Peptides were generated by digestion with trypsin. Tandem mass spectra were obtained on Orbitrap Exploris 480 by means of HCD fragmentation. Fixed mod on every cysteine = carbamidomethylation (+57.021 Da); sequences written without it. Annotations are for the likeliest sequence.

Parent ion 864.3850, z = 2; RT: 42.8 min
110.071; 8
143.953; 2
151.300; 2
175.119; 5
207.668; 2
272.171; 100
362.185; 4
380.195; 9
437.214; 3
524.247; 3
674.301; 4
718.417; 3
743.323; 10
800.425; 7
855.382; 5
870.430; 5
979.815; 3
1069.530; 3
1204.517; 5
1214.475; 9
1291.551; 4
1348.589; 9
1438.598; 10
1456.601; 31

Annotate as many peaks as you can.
{"175.119": "y1 +R", "272.171": "y2 +P", "674.301": "y6", "870.430": "y8 +PV", "1204.517": "y11 +CSS", "1291.551": "y12 +S", "1348.589": "y13 +G", "743.323": "y14²⁺ +H", "380.195": "b3 +EIH", "437.214": "b4 +G", "524.247": "b5 +S", "1456.601": "b14", "362.185": "b3-H2O", "1438.598": "b14-H2O", "855.382": "precursor-H2O²⁺", "110.071": "Imm-H"}

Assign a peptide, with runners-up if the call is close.
EIHGSCSSPVESADPR
Confidence: high, 99%

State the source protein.
PF03932 family protein CutC (cutC, Q1MLZ6, Rhizobium johnstonii), residues 196 to 211; it is shared, with other genes numbering 1.